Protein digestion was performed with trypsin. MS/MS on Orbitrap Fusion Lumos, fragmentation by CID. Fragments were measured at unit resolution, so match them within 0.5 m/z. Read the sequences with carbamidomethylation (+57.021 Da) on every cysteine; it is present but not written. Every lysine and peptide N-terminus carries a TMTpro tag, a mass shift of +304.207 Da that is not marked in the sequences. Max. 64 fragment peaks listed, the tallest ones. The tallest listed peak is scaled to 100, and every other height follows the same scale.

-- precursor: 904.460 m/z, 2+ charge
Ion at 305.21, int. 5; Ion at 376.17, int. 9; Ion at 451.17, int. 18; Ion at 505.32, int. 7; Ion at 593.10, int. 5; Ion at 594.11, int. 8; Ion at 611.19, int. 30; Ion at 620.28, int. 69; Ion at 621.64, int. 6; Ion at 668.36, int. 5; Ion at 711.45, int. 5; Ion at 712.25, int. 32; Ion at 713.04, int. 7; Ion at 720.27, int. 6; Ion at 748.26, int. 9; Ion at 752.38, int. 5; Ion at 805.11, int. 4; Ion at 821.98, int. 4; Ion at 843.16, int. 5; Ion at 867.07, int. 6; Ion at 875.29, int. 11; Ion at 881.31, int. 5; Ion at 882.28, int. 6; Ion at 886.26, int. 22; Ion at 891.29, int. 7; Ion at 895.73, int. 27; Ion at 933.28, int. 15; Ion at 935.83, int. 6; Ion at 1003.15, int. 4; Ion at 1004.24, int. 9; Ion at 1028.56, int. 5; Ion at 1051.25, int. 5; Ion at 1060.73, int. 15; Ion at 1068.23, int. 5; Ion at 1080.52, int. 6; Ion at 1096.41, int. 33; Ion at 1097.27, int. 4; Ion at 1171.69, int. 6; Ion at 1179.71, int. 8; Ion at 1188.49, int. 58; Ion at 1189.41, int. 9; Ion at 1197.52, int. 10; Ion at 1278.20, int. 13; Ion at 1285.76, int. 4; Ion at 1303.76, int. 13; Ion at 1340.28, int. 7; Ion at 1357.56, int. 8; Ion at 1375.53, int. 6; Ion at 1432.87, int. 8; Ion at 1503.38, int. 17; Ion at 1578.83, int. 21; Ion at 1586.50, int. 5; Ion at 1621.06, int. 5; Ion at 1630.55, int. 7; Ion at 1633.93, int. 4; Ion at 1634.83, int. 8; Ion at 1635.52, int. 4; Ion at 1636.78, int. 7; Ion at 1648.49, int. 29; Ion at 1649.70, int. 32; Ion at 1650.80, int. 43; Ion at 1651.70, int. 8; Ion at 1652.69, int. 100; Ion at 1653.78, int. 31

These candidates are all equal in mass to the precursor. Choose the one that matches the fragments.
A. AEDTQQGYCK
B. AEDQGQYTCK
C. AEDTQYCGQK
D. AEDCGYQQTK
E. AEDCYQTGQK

(B)
In terms of matched b and y ions, the counts are 10 for A, 18 for B, 8 for C, 9 for D and 9 for E.

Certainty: 99%
Matched peaks: b1 at 376.17, y1 at 451.17, b2 at 505.32, y2-H2O at 593.10, y2-NH3 at 594.11, y2 at 611.19, b3 at 620.28, y3 at 712.25, a4 at 720.27, b4 at 748.26, b5 at 805.11, y4 at 875.29, b6 at 933.28, y6 at 1060.73, b7 at 1096.41, b7 iso1 at 1097.27, y7 at 1188.49, y7 iso1 at 1189.41, b8 at 1197.52, y8 at 1303.76, b9 at 1357.56